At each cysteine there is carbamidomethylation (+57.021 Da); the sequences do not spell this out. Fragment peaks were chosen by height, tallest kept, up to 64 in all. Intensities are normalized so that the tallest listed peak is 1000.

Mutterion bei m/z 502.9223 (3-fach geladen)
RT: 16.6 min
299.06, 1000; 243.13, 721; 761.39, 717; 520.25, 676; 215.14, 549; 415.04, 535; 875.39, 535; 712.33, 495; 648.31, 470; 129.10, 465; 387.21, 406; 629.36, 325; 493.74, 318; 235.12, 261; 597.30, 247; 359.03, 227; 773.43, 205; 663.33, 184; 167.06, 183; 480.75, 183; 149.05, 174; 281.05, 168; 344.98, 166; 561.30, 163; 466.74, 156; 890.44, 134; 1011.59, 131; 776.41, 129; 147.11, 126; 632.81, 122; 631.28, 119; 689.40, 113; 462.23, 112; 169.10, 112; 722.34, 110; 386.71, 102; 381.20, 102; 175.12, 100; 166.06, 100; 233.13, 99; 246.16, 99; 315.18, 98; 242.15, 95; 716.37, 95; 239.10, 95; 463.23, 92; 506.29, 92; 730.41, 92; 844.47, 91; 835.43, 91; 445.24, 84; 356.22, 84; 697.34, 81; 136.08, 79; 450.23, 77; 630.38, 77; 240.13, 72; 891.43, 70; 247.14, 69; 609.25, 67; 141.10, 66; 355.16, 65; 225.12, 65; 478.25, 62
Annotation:
* 175.12 = y(1)
* 716.37 = y(6)
* 844.47 = y(7)
* 632.81 = y(10)++
* 697.34 = y(11)++
* 243.13 = b(2)
* 478.25 = y(8)-NH3++
* 225.12 = b(2)-H2O
* 215.14 = a(2)
* 136.08 = imm Y
Possible peptides:
* LEEYQKEQAVNR (0.90)
Modified residues: none
Theoretical neutral mass: 1505.7474 Da
Matched intensity: 15%
Bonds covered: 5 of 11
Protein: Small integral membrane protein 20 (Smim20, D3Z7Q2)
Location: 35-46
Species: Mus musculus
Looks chimeric with: PHPYPALTPEQKK [z=3] - y(1) 147.11, b(2) 235.12, y(5) 629.36, b(6) 663.33, y(6) 730.41, b(7) 776.41, y(9) 1011.59

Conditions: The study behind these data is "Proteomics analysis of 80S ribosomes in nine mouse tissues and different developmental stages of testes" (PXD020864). The sample originates from Mus musculus. Recorded for this sample: material: kidney; time: adult; extract: 80S ribosome (monosome) proteins. The protease used was trypsin. The instrument in this experiment was Orbitrap Fusion Lumos; ions were fragmented by HCD.